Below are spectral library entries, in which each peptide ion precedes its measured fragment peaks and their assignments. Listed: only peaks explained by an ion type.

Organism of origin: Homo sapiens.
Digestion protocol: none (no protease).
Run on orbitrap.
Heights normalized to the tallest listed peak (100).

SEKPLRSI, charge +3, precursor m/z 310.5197
Mz:84.08 | rel:16.8 | id:immonium K-NH3
Mz:86.10 | rel:14.2 | id:immonium L/I
Mz:132.10 | rel:1.8 | id:y1
Mz:189.09 | rel:8.5 | id:a2
Mz:217.08 | rel:3.0 | id:b2
Mz:327.17 | rel:2.2 | id:b3-H2O
Mz:367.25 | rel:3.1 | id:int(PLR)
Mz:375.24 | rel:14.6 | id:y3
Mz:488.32 | rel:10.1 | id:y4
Mz:568.35 | rel:1.7 | id:y5-NH3
Mz:585.37 | rel:100.0 | id:y5
Mz:696.45 | rel:6.1 | id:y6-NH3
Mz:711.41 | rel:8.9 | id:b6
Mz:713.47 | rel:12.8 | id:y6
Mz:824.50 | rel:11.1 | id:y7-H2O
Reliability: near certain, 99%

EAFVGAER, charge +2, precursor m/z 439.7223
Mz:72.08 | rel:32.2 | id:immonium V
Mz:84.05 | rel:1.6 | id:immonium E-H2O
Mz:102.06 | rel:4.4 | id:a1
Mz:120.08 | rel:54.5 | id:immonium F
Mz:129.07 | rel:1.4 | id:int(GA)
Mz:173.09 | rel:14.1 | id:a2
Mz:175.12 | rel:12.3 | id:y1
Mz:183.08 | rel:7.3 | id:b2-H2O
Mz:191.12 | rel:1.5 | id:int(AF-CO)
Mz:201.09 | rel:17.1 | id:b2
Mz:219.11 | rel:1.1 | id:int(AF)
Mz:219.15 | rel:17.2 | id:int(FV-CO)
Mz:247.14 | rel:3.3 | id:int(FV)
Mz:266.15 | rel:1.8 | id:y5(2+)
Mz:287.14 | rel:1.7 | id:y2-NH3
Mz:304.16 | rel:2.9 | id:y2
Mz:330.14 | rel:6.5 | id:b3-H2O
Mz:348.16 | rel:3.7 | id:b3
Mz:375.20 | rel:6.3 | id:y3
Mz:415.19 | rel:3.3 | id:y4-NH3
Mz:432.22 | rel:100.0 | id:y4
Mz:531.29 | rel:39.2 | id:y5
Mz:678.36 | rel:23.9 | id:y6
Mz:749.39 | rel:2.6 | id:y7
Reliability: near certain, 99%

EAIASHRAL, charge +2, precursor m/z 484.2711
Mz:86.10 | rel:44.2 | id:immonium L/I
Mz:102.06 | rel:9.5 | id:a1
Mz:110.07 | rel:11.6 | id:immonium H
Mz:173.09 | rel:42.5 | id:a2
Mz:201.09 | rel:55.5 | id:b2
Mz:203.14 | rel:5.9 | id:y2
Mz:314.17 | rel:12.8 | id:b3
Mz:418.72 | rel:7.7 | id:b8(2+)
Mz:565.32 | rel:5.0 | id:y5-H2O
Mz:583.33 | rel:32.1 | id:y5
Mz:654.37 | rel:89.8 | id:y6
Mz:765.40 | rel:37.4 | id:b7
Mz:767.45 | rel:100.0 | id:y7
Reliability: very likely, 90%

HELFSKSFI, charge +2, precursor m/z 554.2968
Mz:84.08 | rel:51.6 | id:immonium K-NH3
Mz:86.10 | rel:39.2 | id:immonium L/I
Mz:110.07 | rel:100.0 | id:immonium H
Mz:120.08 | rel:44.0 | id:immonium F
Mz:132.10 | rel:17.4 | id:y1
Mz:207.11 | rel:29.9 | id:int(FS-CO)
Mz:216.13 | rel:21.5 | id:int(SK)
Mz:235.11 | rel:21.7 | id:int(FS)
Mz:239.11 | rel:23.4 | id:a2
Mz:249.10 | rel:16.3 | id:b2-H2O
Mz:267.11 | rel:69.1 | id:b2
Mz:279.17 | rel:22.7 | id:y2
Mz:362.18 | rel:21.6 | id:b3-H2O
Mz:380.19 | rel:17.3 | id:b3
Mz:527.26 | rel:17.3 | id:b4
Mz:563.32 | rel:8.4 | id:y5-H2O
Mz:581.33 | rel:10.3 | id:y5
Mz:596.29 | rel:12.1 | id:b5-H2O
Mz:614.29 | rel:17.9 | id:b5
Mz:728.40 | rel:10.6 | id:y6
Mz:742.39 | rel:14.1 | id:b6
Mz:811.42 | rel:45.5 | id:b7-H2O
Mz:829.42 | rel:19.5 | id:b7
Mz:841.49 | rel:13.4 | id:y7
Mz:948.50 | rel:37.6 | id:a8
Mz:958.49 | rel:17.0 | id:b8-H2O
Mz:970.53 | rel:11.1 | id:y8
Mz:976.49 | rel:27.3 | id:b8
Mz:1107.59 | rel:89.7 | id:prec
Reliability: near certain, 99%

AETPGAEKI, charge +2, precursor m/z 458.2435
Mz:74.06 | rel:5.4 | id:immonium T
Mz:84.05 | rel:7.8 | id:immonium E-H2O
Mz:84.08 | rel:7.9 | id:immonium K-NH3
Mz:86.10 | rel:18.0 | id:immonium L/I
Mz:102.06 | rel:6.7 | id:immonium E
Mz:132.10 | rel:5.9 | id:y1
Mz:155.08 | rel:7.4 | id:int(PG)
Mz:173.09 | rel:32.0 | id:a2
Mz:201.09 | rel:58.7 | id:b2
Mz:226.12 | rel:4.0 | id:int(PGA)
Mz:260.20 | rel:6.9 | id:y2
Mz:302.14 | rel:10.8 | id:b3
Mz:327.17 | rel:3.2 | id:int(TPGA)
Mz:355.16 | rel:15.2 | id:int(PGAE)
Mz:389.24 | rel:2.9 | id:y3
Mz:438.20 | rel:2.4 | id:b5-H2O
Mz:456.21 | rel:3.7 | id:b5
Mz:460.28 | rel:2.8 | id:y4
Mz:483.26 | rel:13.2 | id:int(PGAEK)
Mz:517.30 | rel:12.3 | id:y5
Mz:614.35 | rel:100.0 | id:y6
Mz:697.39 | rel:19.2 | id:y7-H2O
Mz:715.40 | rel:33.9 | id:y7
Reliability: near certain, 99%

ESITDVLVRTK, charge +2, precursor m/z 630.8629
Mz:129.10 | rel:7.0 | id:y1-H2O
Mz:187.14 | rel:4.0 | id:int(IT-CO)
Mz:189.09 | rel:5.2 | id:a2
Mz:199.07 | rel:14.4 | id:b2-H2O
Mz:201.12 | rel:3.7 | id:int(SI)
Mz:215.14 | rel:4.2 | id:int(IT)
Mz:217.08 | rel:18.2 | id:b2
Mz:312.16 | rel:17.7 | id:b3-H2O
Mz:330.17 | rel:5.8 | id:b3
Mz:404.26 | rel:13.5 | id:y3
Mz:413.20 | rel:8.8 | id:b4-H2O
Mz:503.33 | rel:19.8 | id:y4
Mz:528.23 | rel:7.6 | id:b5-H2O
Mz:616.41 | rel:46.3 | id:y5
Mz:627.30 | rel:5.5 | id:b6-H2O
Mz:715.48 | rel:36.9 | id:y6
Mz:830.51 | rel:53.8 | id:y7
Mz:913.54 | rel:4.8 | id:y8-H2O
Mz:931.56 | rel:100.0 | id:y8
Mz:1044.65 | rel:25.8 | id:y9
Mz:1131.69 | rel:11.5 | id:y10
Mz:1260.72 | rel:75.9 | id:prec
Reliability: near certain, 99%